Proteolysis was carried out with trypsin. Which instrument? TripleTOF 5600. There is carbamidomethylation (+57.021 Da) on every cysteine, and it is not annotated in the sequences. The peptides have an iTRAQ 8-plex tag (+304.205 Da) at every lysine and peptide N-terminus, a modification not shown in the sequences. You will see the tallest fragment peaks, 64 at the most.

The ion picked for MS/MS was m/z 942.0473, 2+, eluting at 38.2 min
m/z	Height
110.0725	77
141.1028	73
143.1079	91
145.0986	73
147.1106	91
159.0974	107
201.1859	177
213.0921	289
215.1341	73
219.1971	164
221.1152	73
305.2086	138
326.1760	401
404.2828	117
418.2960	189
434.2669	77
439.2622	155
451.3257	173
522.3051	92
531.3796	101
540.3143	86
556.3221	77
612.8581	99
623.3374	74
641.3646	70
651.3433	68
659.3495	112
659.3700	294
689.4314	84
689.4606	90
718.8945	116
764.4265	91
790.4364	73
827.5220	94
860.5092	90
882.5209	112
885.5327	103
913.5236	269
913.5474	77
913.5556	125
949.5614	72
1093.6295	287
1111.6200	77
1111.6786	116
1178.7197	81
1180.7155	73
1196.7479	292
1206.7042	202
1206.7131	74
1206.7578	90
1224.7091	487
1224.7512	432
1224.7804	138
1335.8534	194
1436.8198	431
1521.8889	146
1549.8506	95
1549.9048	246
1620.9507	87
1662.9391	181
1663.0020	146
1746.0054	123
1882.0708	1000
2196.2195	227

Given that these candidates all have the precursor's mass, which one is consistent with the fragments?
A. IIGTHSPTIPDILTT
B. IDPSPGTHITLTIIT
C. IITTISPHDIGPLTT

A
Compare the matched b and y ions: 15 for A, 4 for B and 6 for C.

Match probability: 99%
Assignments: 1224.7091: b9, 1436.8198: b11, 326.1760: IPD internal, 659.3700: y6, 1093.6295: b8-H2O, 1549.9048: b12, 418.2960: b1, 1663.0020: b13, 1746.0054: b14-H2O, 718.8945: b11++, 882.5209: b14++, 531.3796: b2, 612.8581: b9++, 689.4606: b4, 110.0725: Imm-H, 556.3221: b8++, 1111.6200: b8, 913.5474: b6, 1206.7131: b9-H2O, 221.1152: y2, 641.3646: y6-H2O